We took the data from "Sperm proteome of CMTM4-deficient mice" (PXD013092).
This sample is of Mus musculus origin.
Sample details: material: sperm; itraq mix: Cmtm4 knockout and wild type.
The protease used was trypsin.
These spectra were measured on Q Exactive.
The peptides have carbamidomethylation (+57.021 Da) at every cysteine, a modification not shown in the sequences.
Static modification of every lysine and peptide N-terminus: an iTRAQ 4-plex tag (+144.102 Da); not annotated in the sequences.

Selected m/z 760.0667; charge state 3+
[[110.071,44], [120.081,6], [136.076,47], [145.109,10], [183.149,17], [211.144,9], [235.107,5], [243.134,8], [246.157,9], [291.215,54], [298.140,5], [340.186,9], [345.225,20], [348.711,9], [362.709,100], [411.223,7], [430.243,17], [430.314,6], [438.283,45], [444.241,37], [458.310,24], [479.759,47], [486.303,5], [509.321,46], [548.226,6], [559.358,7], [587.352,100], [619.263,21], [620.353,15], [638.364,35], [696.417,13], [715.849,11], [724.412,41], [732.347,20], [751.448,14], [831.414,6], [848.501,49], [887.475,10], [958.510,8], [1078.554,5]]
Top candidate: TVLEHYALEDDPLEAFK
Estimated probability: 0.99
Calculated monoisotopic mass: 2277.1772 Da; Error: +0.4 ppm; Matched intensity: 91%; Backbone bonds with an ion: 14 of 16; From protein: Mitochondrial import inner membrane translocase subunit TIM50 (Timm50, Q9D880); Location: 296-312; Taxon: Mus musculus; Residues the ladder does not order: L8-E9
Ions assigned: {"b5^2": 362.71, "b4": 587.35, "y1": 291.22, "y6": 848.50, "Imm-Y": 136.08, "b7^2": 479.76, "y3": 509.32, "y2": 438.28, "Imm-H": 110.07, "b5": 724.41, "b6^2": 444.24, "y4": 638.36, "b3": 458.31, "b2": 345.23, "int PL-CO": 183.15, "y4-H2O": 620.35, "y5": 751.45, "a5": 696.42, "b11^2": 715.85, "tag ion": 145.11, "b6": 887.48, "b1": 246.16, "int PL": 211.14, "int PLE": 340.19, "b7": 958.51, "int LE": 243.13, "a4": 559.36, "int PLEA": 411.22, "a3": 430.31, "Imm-F": 120.08, "y8": 1078.55, "int YA": 235.11}